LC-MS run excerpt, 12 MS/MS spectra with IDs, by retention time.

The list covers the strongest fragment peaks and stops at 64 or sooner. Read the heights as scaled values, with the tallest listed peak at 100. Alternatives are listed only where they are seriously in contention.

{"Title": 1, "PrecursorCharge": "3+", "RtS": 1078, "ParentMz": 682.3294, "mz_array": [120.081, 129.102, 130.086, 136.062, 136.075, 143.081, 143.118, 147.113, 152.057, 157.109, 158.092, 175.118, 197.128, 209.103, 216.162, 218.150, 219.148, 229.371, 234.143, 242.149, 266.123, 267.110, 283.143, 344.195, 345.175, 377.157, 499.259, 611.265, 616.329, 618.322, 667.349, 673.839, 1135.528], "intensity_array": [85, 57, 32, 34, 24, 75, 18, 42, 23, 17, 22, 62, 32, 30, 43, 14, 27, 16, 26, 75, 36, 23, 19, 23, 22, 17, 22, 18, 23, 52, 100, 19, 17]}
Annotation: y1 +K at 147.113 | y2 +S at 234.143 | y4 +HQ at 499.259 | y6 +PA at 667.349 | b2 +AA at 143.081 | b3 +V at 242.149 | y1-H2O at 129.102 | y1-NH3 at 130.086 | y3-NH3 at 345.175 | int AH at 209.103 | int QH at 266.123 | immonium F at 120.081 | immonium Y at 136.075
Best match: AAVFYGHHEQHTPAHQSK (prob. 0.90)
Protein match: Iron ABC transporter, ATP-binding protein (sitB, B4ETJ8); Residues: 273-290; Precursor neutral mass: 2043.966 Da

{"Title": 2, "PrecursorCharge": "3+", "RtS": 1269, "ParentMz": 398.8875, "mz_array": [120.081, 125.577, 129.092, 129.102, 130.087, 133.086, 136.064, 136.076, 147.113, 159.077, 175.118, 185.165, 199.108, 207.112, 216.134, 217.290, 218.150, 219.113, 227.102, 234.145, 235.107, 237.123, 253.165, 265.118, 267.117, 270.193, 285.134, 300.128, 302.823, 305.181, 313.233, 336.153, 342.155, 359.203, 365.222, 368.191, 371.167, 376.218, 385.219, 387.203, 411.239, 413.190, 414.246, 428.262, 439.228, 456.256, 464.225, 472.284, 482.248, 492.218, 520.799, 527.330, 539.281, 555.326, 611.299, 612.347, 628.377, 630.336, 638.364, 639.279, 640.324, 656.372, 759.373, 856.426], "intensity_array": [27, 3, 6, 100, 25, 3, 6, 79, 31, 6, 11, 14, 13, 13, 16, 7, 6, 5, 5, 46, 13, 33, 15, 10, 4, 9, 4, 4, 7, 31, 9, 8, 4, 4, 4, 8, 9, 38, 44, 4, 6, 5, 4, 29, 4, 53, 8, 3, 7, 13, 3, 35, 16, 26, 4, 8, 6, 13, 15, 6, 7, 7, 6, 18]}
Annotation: y1 +K at 147.113 | y2 +S at 234.145 | y3 +A at 305.181 | y4 +A at 376.218 | y5 +Y at 539.281 | y6 +T at 640.324 | b2 +IR at 270.193 | b3 +D at 385.219 | b4 +A at 456.256 | b5 +V at 555.326 | b6 +T at 656.372 | y1-H2O at 129.102 | y1-NH3 at 130.087 | y2-H2O at 216.134 | b2-NH3 at 253.165 | b3-NH3 at 368.191 | b4-NH3 at 439.228 | b6-H2O at 638.364 | a4 at 428.262 | a5 at 527.330 | a6 at 628.377 | int AS at 159.077 | int YA-CO at 207.112 | int YA at 235.107 | int TY-CO at 237.123 | int TY at 265.118 | int TYA at 336.153 | immonium Y at 136.076
Best match: IRDAVTYAASK (prob. 0.99)
Protein match: Pyridoxine 5'-phosphate synthase (pdxJ, B4F044); Residues: 175-185; Precursor neutral mass: 1193.641 Da

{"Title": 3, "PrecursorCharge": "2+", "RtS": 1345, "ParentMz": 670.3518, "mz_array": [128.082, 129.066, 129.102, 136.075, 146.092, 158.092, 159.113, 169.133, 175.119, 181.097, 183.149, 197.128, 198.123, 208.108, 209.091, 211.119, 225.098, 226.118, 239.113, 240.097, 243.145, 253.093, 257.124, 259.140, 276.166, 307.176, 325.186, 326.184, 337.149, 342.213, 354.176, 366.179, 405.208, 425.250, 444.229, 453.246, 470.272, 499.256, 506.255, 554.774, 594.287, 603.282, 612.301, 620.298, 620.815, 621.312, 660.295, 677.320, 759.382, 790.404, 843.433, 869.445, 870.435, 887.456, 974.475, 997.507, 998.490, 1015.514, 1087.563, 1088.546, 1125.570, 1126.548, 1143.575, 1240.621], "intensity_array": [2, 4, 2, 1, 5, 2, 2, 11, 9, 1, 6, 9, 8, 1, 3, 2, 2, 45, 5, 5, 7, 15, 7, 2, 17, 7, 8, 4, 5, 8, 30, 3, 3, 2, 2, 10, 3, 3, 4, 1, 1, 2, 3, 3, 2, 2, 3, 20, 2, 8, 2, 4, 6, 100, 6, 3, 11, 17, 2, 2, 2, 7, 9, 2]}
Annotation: y1 +R at 175.119 | y2 +T at 276.166 | y3 +E at 405.208 | y4 +T at 506.255 | y5 +N at 620.298 | y6 +G at 677.320 | y7 +I at 790.404 | y8 +P at 887.456 | y8++ at 444.229 | y9 +Q at 1015.514 | y10 +Q at 1143.575 | y11 +P at 1240.621 | y11++ at 620.815 | b2 +VP at 197.128 | b3 +Q at 325.186 | b4 +Q at 453.246 | y1-NH3 at 158.092 | y2-NH3 at 259.140 | y6-NH3 at 660.295 | y8-H2O at 869.445 | y8-NH3 at 870.435 | y9-H2O at 997.507 | y9-NH3 at 998.490 | y9-H2O++ at 499.256 | y10-H2O at 1125.570 | y10-NH3 at 1126.548 | y11-NH3++ at 612.301 | b3-H2O at 307.176 | a2 at 169.133 | a4 at 425.250 | int PQ-CO at 198.123 | int PQ at 226.118 | int QQ at 257.124 | int PQQ at 354.176 | y11++ 13C at 621.312
Best match: VPQQPIGNTETR (prob. 0.99)
Protein match: Inosine/xanthosine triphosphatase (PMI3715, B4EY51); Residues: 41-52; Precursor neutral mass: 1338.689 Da
Looks chimeric with: DHISQTGMPPTR [z=2] - b2 at 253.093 | b3 at 366.179 | y4 at 470.272 | y7 at 759.382 | y9 at 974.475

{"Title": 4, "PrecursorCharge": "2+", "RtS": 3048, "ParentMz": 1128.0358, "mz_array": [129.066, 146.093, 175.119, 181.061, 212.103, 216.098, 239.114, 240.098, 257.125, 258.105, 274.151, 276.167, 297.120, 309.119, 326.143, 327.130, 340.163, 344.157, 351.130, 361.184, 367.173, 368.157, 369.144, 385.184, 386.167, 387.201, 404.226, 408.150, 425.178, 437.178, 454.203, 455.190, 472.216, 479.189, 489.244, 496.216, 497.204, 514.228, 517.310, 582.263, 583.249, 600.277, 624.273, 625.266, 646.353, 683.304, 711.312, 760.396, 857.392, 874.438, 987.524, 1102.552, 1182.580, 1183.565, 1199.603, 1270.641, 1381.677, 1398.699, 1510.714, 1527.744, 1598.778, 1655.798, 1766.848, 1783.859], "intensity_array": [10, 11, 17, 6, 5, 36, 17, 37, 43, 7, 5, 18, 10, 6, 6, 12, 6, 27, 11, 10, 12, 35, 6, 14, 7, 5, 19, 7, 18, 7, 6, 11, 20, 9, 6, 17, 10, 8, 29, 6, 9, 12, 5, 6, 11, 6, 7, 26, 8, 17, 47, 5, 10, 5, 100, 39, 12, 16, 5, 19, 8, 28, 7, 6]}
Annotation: y1 +R at 175.119 | y2 +T at 276.167 | y3 +Q at 404.226 | y4 +L at 517.310 | y5 +E at 646.353 | y6 +N at 760.396 | y7 +N at 874.438 | y8 +L at 987.524 | y9 +D at 1102.552 | y10 +P at 1199.603 | y11 +A at 1270.641 | y12 +Q at 1398.699 | y13 +E at 1527.744 | y14 +A at 1598.778 | y15 +G at 1655.798 | y16 +Q at 1783.859 | b2 +SQ at 216.098 | b3 +Q at 344.157 | b4 +Q at 472.216 | b5 +Q at 600.277 | y3-NH3 at 387.201 | y10-NH3 at 1182.580 | y12-NH3 at 1381.677 | y13-NH3 at 1510.714 | y16-NH3 at 1766.848 | b3-H2O at 326.143 | b3-NH3 at 327.130 | b4-H2O at 454.203 | b4-NH3 at 455.190 | b5-H2O at 582.263 | b5-NH3 at 583.249 | b7-NH3 at 711.312 | int GA at 129.066 | int QQ at 257.125 | int QQQ at 385.184 | int QGAE at 386.167 | int PDLNNE at 683.304
Best match: SQQQQGAEQAPDLNNELQTR (prob. 0.99)
Protein match: Lysine--tRNA ligase (lysS, B4F0M6); Residues: 2-21; Precursor neutral mass: 2254.057 Da

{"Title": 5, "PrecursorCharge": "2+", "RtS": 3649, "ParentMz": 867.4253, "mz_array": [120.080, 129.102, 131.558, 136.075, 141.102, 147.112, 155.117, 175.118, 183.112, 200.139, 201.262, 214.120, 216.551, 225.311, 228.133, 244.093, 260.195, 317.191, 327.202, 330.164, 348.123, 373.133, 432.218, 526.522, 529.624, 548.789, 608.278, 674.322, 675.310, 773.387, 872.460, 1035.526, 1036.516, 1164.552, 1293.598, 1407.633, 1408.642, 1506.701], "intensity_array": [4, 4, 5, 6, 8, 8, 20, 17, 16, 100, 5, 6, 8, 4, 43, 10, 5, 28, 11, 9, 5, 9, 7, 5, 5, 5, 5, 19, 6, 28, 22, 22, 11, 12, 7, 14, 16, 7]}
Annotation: y1 +R at 175.118 | y3 +AA at 317.191 | y4 +D at 432.218 | y6 +NQ at 674.322 | y7 +V at 773.387 | y8 +V at 872.460 | y9 +Y at 1035.526 | y10 +E at 1164.552 | y11 +E at 1293.598 | y12 +N at 1407.633 | y13 +V at 1506.701 | b2 +NI at 228.133 | b3 +V at 327.202 | a2 at 200.139 | int NE at 244.093 | int NEE at 373.133 | immonium Y at 136.075 | y12 13C at 1408.642
Best match: NIVNEEYVVNQDAAR (prob. 0.99)
Protein match: Alpha-2-macroglobulin (PMI1851, B4EZT9); Residues: 1334-1348; Precursor neutral mass: 1732.836 Da

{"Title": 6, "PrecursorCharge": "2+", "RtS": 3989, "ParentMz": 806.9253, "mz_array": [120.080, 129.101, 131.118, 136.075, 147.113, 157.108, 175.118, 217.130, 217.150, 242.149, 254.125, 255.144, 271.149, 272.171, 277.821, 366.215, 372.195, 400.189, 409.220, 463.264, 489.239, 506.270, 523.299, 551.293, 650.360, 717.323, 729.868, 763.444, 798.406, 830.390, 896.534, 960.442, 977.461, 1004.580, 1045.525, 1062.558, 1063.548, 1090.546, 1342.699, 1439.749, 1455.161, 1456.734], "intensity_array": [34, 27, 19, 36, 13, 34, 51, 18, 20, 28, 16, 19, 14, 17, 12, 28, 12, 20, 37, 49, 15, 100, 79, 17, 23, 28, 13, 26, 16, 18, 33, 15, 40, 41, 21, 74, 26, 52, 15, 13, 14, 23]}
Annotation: y1 +R at 175.118 | y2 +P at 272.171 | y5 +PPG at 523.299 | y8 +LFI at 896.534 | y12 at 1342.699 | y13 +N at 1456.734 | b2 +RN at 271.149 | b3 +E at 400.189 | b6 +TSE at 717.323 | b7 +L at 830.390 | b8 +F at 977.461 | b8++ at 489.239 | b9 +I at 1090.546 | y1-H2O at 157.108 | y2-NH3 at 255.144 | y4-NH3 at 409.220 | y5-NH3 at 506.270 | b2-NH3 at 254.125 | b8-NH3 at 960.442 | a3 at 372.195 | a9 at 1062.558 | precursor-NH3++ at 798.406 | immonium F at 120.080
Best match: RNETSELFIPPGPR (prob. 0.99)
Protein match: Energy-dependent translational throttle protein EttA (ettA, B4EY48); Residues: 305-318; Precursor neutral mass: 1611.836 Da

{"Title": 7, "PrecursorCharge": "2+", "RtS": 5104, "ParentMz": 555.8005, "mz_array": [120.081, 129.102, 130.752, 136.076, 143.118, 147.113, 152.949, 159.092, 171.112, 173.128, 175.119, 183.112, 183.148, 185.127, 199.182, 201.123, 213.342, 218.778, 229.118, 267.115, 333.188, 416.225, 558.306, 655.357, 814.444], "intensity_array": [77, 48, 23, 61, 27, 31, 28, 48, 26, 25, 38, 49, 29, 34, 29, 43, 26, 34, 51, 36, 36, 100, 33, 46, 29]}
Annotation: y1 +K at 147.113 | y4 +PQW at 558.306 | y5 +P at 655.357 | b2 +LD at 229.118 | y1-H2O at 129.102 | a2 at 201.123 | immonium W at 159.092
Best match: LDLNPPQWK (prob. 0.99)
Protein match: Type II toxin-antitoxin system HipA family toxin (PMI0054, B4ETZ2); Residues: 223-231; Precursor neutral mass: 1109.586 Da

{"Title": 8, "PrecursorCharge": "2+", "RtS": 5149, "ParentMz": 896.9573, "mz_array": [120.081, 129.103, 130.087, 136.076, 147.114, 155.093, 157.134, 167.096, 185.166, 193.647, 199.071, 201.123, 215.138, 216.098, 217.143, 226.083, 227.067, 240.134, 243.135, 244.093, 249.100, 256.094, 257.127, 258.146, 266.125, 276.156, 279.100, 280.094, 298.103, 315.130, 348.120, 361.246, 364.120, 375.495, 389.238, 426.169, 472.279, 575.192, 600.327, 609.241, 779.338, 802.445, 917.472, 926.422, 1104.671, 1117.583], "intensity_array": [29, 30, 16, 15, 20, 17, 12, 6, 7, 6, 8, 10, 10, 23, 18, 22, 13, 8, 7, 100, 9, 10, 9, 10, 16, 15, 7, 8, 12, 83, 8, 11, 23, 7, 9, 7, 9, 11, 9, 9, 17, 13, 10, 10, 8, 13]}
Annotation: y1 +K at 147.114 | y3 +TL at 361.246 | y7 at 802.445 | y8 +D at 917.472 | y10 +TV at 1117.583 | b2 +NE at 244.093 | b3 +A at 315.130 | y1-H2O at 129.103 | y1-NH3 at 130.087 | y4-NH3 at 472.279 | b2-H2O at 226.083 | b2-NH3 at 227.067 | b3-NH3 at 298.103 | a2 at 216.098 | int TV at 201.123 | int LT at 215.138 | int QQ at 257.127 | immonium F at 120.081
Best match: NEALTFTVDGQQQTLK (prob. 0.90)
Protein match: DNA topoisomerase 4 subunit A (parC, B4F2J2); Residues: 700-715; Precursor neutral mass: 1791.900 Da

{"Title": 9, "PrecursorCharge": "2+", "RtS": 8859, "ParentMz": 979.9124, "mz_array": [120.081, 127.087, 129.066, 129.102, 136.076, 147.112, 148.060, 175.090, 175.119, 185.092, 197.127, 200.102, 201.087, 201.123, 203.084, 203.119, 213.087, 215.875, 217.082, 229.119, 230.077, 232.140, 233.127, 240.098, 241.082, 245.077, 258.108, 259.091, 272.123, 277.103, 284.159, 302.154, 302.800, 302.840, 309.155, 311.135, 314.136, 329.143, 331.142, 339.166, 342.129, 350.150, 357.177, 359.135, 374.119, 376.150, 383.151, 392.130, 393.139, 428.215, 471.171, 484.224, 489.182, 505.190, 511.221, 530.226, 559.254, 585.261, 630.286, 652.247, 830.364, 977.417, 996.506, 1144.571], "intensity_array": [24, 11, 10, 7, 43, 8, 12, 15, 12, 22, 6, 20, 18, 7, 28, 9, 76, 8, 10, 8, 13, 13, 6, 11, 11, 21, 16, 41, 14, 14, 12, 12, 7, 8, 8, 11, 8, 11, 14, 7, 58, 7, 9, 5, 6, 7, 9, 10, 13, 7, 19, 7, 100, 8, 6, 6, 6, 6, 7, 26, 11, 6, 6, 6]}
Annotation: y1 +E at 148.060 | y2 +E at 277.103 | y3 +D at 392.130 | y4 +P at 489.182 | y5 +Y at 652.247 | b2 +AM at 203.084 | b3 +V at 302.154 | b5 +EQ at 559.254 | b6 +A at 630.286 | b8 +EA at 830.364 | y2-H2O at 259.091 | y3-H2O at 374.119 | y4-H2O at 471.171 | a2 at 175.090 | int AEA at 272.123 | int EQA-H2O at 311.135 | int EQA at 329.143 | int MAQ at 331.142 | int VEQ-H2O at 339.166 | int PDE at 342.129 | int VEQ at 357.177 | int YPD at 376.150 | int VEQA at 428.215 | int YPDE at 505.190 | immonium F at 120.081 | immonium Y at 136.076
Best match: AMVEQAEAFMAQYPDEE (prob. 0.99)
Protein match: Fructose-1,6-bisphosphatase class 1 (fbp, B4F298); Residues: 319-335; Precursor neutral mass: 1957.810 Da

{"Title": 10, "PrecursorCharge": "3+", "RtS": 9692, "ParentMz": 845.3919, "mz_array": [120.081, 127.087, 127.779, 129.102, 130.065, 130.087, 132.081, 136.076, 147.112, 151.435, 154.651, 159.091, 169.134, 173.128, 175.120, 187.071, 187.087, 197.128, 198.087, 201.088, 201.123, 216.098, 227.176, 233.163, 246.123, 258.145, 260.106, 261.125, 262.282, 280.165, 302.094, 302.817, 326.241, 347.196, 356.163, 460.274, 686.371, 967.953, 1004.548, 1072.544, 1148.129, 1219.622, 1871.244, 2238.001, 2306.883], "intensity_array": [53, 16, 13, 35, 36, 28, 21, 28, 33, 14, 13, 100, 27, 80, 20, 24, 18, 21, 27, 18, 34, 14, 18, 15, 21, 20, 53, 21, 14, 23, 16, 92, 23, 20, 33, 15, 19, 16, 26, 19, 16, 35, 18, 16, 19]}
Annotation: y1 +K at 147.112 | y3 +AE at 347.196 | y4 +L at 460.274 | y6 +PE at 686.371 | y9 +TER at 1072.544 | y10 +F at 1219.622 | b3 +[Gln->pyro-Glu]-QIM at 356.163 | y1-H2O at 129.102 | y1-NH3 at 130.087 | y2-H2O at 258.145 | a2 at 197.128 | immonium F at 120.081 | immonium W at 159.091
Best match: [Gln->pyro-Glu]-QIMQSWADGEWFTERPELAEK (prob. 0.90)
Protein match: Aconitate hydratase B (acnB, B4F0Y3); Residues: 145-165; Precursor neutral mass: 2533.154 Da

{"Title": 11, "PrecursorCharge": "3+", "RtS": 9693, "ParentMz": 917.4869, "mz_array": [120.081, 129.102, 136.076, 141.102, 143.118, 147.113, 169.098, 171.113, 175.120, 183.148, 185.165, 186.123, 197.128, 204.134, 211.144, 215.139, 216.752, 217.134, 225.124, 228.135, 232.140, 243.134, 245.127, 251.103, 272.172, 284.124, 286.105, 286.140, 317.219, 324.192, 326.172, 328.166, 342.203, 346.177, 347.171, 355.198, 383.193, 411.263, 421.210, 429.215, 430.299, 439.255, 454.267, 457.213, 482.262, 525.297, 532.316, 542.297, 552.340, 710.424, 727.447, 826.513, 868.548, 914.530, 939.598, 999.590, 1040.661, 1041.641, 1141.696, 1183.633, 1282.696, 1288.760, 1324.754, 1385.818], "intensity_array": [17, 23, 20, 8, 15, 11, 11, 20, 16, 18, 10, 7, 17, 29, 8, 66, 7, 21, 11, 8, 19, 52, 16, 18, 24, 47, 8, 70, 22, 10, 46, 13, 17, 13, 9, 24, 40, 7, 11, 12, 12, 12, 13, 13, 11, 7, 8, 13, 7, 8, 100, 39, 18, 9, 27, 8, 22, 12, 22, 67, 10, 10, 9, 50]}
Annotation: y1 +K at 147.113 | y2 +G at 204.134 | y3 +L at 317.219 | y4 +L at 430.299 | y8 at 868.548 | y9 +M at 999.590 | y12 +PID at 1324.754 | b2 +EL at 243.134 | b3 +V at 342.203 | y1-H2O at 129.102 | y2-H2O at 186.123 | b2-H2O at 225.124 | b3-H2O at 324.192 | a2 at 215.139 | int PID at 326.172 | int PLDI at 439.255 | int KPID at 454.267 | int PIDM at 457.213 | int PLDIL at 552.340 | immonium F at 120.081
Best match: ELVLNDTHFDNKPIDMPLDILLGK (prob. 0.90)
Protein match: Phosphoribosylformylglycinamidine synthase (purL, B4EZW3); Residues: 584-607; Precursor neutral mass: 2749.439 Da

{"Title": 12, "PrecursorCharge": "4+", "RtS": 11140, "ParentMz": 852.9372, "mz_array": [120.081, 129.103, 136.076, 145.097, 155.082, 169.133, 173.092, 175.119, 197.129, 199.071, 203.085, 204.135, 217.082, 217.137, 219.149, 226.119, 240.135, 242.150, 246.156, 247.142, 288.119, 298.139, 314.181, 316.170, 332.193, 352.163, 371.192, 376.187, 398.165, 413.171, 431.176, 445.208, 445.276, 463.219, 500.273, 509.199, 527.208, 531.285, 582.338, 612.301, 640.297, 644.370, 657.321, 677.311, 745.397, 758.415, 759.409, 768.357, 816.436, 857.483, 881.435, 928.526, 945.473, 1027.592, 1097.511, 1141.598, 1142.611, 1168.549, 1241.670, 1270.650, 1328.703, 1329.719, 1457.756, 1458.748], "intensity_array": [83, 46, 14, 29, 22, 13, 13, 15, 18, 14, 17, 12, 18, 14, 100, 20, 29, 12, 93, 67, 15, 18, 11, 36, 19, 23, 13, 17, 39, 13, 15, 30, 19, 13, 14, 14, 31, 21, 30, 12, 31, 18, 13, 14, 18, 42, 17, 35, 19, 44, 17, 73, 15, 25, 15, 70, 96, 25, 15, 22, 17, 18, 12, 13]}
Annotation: y2 +GK at 204.135 | y3 +Q at 332.193 | y4 +L at 445.276 | y5 +H at 582.338 | y6 +Y at 745.397 | y7 +A at 816.436 | y8 +E at 945.473 | y10 +PV at 1141.598 | y11 +E at 1270.650 | b2 +TA at 173.092 | y1-H2O at 129.103 | y3-H2O at 314.181 | b2-H2O at 155.082 | a2 at 145.097 | a3 at 242.150 | immonium Y at 136.076
Best match: TAPGAGDEIQLTDAIAMLIEKEPVEAYHLQGK (prob. 0.90)
Precursor neutral mass: 3407.720 Da
Looks chimeric with: FVESVDVAVNLGIDAR [z=2] - y1 at 175.119 | y2 at 246.156 | b2 at 247.142 | b3 at 376.187 | b4 at 463.219 | y5 at 531.285 | y6 at 644.370 | b6 at 677.311 | y7 at 758.415 | y8 at 857.483 | y9 at 928.526 | y10 at 1027.592 | y11 at 1142.611 | y14 at 1457.756 | b14 at 1458.748

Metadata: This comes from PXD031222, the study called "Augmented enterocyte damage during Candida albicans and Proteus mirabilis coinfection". The study covers Candida albicans and Proteus mirabilis HI4320. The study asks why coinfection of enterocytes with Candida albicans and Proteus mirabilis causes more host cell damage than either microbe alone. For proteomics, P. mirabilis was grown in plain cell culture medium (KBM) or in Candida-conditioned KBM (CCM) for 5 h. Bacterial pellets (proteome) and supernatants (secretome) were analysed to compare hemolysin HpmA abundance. The sample: strain: HI4320; medium: KBM cell culture medium; treatment: none (unconditioned medium); time: 5 h. Protease for the digest: trypsin. The instrument in this experiment was Q Exactive HF.